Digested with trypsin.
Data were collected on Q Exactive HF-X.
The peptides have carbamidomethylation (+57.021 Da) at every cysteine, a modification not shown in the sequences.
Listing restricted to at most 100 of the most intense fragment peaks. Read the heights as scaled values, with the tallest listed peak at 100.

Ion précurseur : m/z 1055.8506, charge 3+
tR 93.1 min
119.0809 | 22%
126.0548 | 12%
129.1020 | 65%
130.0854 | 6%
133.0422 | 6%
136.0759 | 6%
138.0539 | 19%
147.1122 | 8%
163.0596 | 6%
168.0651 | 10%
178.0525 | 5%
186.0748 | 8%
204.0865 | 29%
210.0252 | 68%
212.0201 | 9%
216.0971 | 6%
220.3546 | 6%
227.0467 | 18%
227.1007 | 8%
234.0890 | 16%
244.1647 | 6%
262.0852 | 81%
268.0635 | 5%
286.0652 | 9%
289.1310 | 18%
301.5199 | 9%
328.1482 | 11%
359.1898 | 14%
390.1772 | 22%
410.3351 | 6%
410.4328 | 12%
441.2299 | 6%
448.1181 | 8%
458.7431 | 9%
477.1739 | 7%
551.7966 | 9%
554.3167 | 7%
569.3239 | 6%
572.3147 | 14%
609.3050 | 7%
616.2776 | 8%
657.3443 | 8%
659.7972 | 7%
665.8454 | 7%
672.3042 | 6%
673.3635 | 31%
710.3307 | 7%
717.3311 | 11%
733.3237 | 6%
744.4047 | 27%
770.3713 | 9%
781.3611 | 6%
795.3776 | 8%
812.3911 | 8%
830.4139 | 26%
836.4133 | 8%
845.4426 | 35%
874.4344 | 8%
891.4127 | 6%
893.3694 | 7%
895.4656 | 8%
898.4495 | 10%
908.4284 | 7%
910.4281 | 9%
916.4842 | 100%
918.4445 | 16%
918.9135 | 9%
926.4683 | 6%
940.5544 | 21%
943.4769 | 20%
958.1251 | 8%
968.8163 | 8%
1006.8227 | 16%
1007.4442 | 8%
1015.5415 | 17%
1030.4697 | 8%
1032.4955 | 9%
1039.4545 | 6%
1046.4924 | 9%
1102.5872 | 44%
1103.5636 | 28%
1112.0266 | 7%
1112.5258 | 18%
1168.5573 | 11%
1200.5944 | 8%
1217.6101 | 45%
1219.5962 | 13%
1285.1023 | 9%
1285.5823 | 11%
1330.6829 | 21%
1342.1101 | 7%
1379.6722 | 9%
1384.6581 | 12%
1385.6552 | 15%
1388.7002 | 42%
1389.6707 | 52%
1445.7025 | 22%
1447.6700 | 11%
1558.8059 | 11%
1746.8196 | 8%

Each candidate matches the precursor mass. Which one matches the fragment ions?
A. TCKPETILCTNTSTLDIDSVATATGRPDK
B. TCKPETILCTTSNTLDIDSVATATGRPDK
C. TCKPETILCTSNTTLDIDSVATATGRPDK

Option A: TCKPETILCTNTSTLDIDSVATATGRPDK.

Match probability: 99%
Fragment matches:
* 147.1122 = y1
* 359.1898 = y3
* 572.3147 = y5
* 673.3635 = y6
* 744.4047 = y7
* 845.4426 = y8
* 916.4842 = y9
* 458.7431 = y9++
* 1015.5415 = y10
* 1102.5872 = y11
* 551.7966 = y11++
* 1217.6101 = y12
* 609.3050 = y12++
* 1330.6829 = y13
* 665.8454 = y13++
* 1445.7025 = y14
* 1558.8059 = y15
* 1112.0266 = y21++
* 1168.5573 = y22++
* 1388.7002 = y26++
* 968.8163 = y27+++
* 262.0852 = b2
* 390.1772 = b3
* 616.2776 = b5
* 717.3311 = b6
* 830.4139 = b7
* 943.4769 = b8
* 659.7972 = b11++
* 710.3307 = b12++
* 918.4445 = b16++
* 1032.4955 = b18++
* 129.1020 = y1-H2O
* 130.0854 = y1-NH3
* 1200.5944 = y12-NH3
* 657.3443 = y13-NH3++
* 1379.6722 = y26-H2O++
* 812.3911 = b7-H2O
* 926.4683 = b8-NH3
* 795.3776 = b14-H2O++
* 234.0890 = a2
* 216.0971 = internal TN
* 227.1007 = internal PE
* 289.1310 = internal CK
* 328.1482 = internal PET
* 441.2299 = internal PETI
* 477.1739 = internal CTNT
* 554.3167 = internal PETIL
* 133.0422 = C(cam) immonium
* 1112.5258 = y21++ isotope